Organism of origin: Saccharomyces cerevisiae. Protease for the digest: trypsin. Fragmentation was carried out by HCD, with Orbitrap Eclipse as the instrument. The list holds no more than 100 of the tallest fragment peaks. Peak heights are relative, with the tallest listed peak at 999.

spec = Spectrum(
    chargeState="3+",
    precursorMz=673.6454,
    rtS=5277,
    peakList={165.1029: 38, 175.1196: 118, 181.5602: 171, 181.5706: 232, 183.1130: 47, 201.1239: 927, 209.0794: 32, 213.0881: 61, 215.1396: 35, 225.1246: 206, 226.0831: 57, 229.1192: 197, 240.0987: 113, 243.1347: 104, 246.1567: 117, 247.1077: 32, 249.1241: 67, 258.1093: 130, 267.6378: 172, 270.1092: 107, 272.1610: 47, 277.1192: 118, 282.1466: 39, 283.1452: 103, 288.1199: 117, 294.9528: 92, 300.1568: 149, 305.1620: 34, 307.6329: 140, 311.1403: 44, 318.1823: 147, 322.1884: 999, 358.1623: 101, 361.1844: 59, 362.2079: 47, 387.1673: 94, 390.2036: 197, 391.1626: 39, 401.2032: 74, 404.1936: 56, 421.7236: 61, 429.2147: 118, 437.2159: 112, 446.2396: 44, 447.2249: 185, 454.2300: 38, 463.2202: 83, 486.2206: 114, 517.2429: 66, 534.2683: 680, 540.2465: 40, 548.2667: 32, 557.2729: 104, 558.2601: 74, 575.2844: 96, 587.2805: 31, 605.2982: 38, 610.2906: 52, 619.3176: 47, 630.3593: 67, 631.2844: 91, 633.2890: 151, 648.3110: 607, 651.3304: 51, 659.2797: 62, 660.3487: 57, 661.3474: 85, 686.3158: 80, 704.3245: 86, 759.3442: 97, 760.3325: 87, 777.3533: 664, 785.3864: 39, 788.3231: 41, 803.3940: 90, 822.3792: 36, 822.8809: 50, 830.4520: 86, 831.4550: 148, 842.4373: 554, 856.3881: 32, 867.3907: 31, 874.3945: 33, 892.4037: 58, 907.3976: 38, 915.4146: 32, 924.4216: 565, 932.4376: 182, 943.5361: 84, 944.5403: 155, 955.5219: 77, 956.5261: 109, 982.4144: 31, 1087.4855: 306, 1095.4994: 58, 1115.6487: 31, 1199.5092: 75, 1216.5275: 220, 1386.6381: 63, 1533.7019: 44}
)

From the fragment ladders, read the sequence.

With m/z 673.6454 and charge 3+, the precursor has a neutral mass of 2017.914 Da.

y series | from C-terminus | start H2O + H+ (19.018):
y1 175.1196: +156.1018 = R
y2 322.1884: +147.0688 = F
y3 437.2159: +115.0275 = D
y4 534.2683: +97.0524 = P
y5 648.3110: +114.0427 = N
y6 777.3533: +129.0423 = E
y7 924.4216: +147.0683 = F
y8 1087.4855: +163.0639 = Y
y9 1216.5275: +129.0420 = E
y(n) 1386.6381: +170.1106 = a gap that fits A + V, or G + L/I (order open)
y(n) 1533.7019: +147.0638 = F
End of the y ladder to MH+: 485.22 = residues not identified by this step

With a proton (1.007) as the starting point, the b ladder from the N-terminus reads:
b2 229.1192: +228.1119 = a gap that fits D + L/I, or E + V, or M + P (order open)
b3 358.1623: +129.0431 = E
b4 486.2206: +128.0583 = Q
b5 633.2890: +147.0684 = F
b(n) 803.3940: +170.1050 = a gap that fits A + V, or G + L/I (order open)
b(n) 932.4376: +129.0436 = E
b(n) 1095.4994: +163.0618 = Y

From these steps alone: <gap 228.1119>EQF<gap 170.1050>EYFENPDFR.

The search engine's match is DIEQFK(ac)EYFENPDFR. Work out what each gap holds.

DI accounts for the 228.1119 gap (calc. 228.111).
K(ac) accounts for the 170.1050 gap (calc. 170.106).
The whole peptide comes to 2017.906 Da, against 2017.914 measured.

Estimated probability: 0.99
Ion assignments:
175.1196: y1
322.1884: y2
437.2159: y3
534.2683: y4
267.6378: y4^2+
648.3110: y5
777.3533: y6
924.4216: y7
1087.4855: y8
1216.5275: y9
1386.6381: y10
1533.7019: y11
229.1192: b2
358.1623: b3
486.2206: b4
633.2890: b5
803.3940: b6
932.4376: b7
1095.4994: b8
686.3158: b10^2+
305.1620: y2-17
517.2429: y4-17
631.2844: y5-17
759.3442: y6-18
760.3325: y6-17
907.3976: y7-17
1199.5092: y9-17
822.3792: y12-18^2+
785.3864: b6-18
915.4146: b7-17
201.1239: a2
605.2982: a5
213.0881: internal PD
215.1396: internal IE-28
225.1246: internal IE-18
240.0987: internal EQ-18
243.1347: internal IE
249.1241: internal FE-28
258.1093: internal EQ
272.1610: internal K(ac)E-28
277.1192: internal FE
282.1466: internal K(ac)E-18
283.1452: internal YF-28
300.1568: internal K(ac)E
311.1403: internal YF
318.1823: internal FK(ac)
391.1626: internal FEN
429.2147: internal FK(ac)E-18
446.2396: internal QFK(ac)
447.2249: internal FK(ac)E
463.2202: internal K(ac)EY
575.2844: internal EQFK(ac)
610.2906: internal FK(ac)EY
822.8809: y12-18^2+ 13C